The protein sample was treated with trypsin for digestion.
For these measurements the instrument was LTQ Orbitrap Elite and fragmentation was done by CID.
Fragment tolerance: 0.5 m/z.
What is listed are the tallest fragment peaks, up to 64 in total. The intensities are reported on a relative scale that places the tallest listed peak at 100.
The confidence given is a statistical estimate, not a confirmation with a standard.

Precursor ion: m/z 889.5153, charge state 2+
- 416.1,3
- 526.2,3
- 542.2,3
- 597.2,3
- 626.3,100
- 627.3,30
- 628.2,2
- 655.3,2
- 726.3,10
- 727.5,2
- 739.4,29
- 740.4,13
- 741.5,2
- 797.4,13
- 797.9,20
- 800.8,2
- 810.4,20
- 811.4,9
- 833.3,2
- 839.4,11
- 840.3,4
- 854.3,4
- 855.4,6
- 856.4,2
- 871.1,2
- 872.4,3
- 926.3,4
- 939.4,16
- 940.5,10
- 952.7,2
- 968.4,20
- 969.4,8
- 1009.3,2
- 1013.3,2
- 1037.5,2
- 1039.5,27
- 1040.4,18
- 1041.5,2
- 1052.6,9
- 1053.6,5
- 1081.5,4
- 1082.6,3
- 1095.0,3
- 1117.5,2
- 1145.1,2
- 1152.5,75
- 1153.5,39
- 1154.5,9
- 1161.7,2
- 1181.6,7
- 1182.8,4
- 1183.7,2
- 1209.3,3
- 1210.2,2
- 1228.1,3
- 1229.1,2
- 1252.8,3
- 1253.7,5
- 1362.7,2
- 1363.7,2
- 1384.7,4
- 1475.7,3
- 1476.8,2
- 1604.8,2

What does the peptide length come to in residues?
Number of residues: 16.

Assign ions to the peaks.
y3 +LQR	416.1
y5 +PL	626.3
y6 +L	739.4
y7 +A	810.4
y8 +E	939.4
y9 +I	1052.6
y10 +E	1181.6
y14++	797.9
b5	526.2
b6 +A	597.2
b7 +E	726.3
b8 +I	839.4
b9 +E	968.4
b10 +A	1039.5
b11 +L	1152.5
b13 +PL	1362.7
b14 +L	1475.7
y5 isotope	627.3
b7 isotope	727.5
y6 isotope	740.4
y7 isotope	811.4
b8 isotope	840.3
y8 isotope	940.5
b9 isotope	969.4
b10 isotope	1040.4
y9 isotope	1053.6
b11 isotope	1153.5
b13 isotope	1363.7
b14 isotope	1476.8

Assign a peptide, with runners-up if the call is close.
IAPIMAEIEALPLLQR
P(correct): 99%

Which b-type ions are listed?
b5, b6, b7, b8, b9, b10, b11, b13 and b14.

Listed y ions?
y3, y5, y6, y7, y8, y9, y10 and y14.

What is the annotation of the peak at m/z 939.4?
The ion at m/z 939.4 is y8, corresponding to the last 8 residues (EALPLLQR), charge 1+.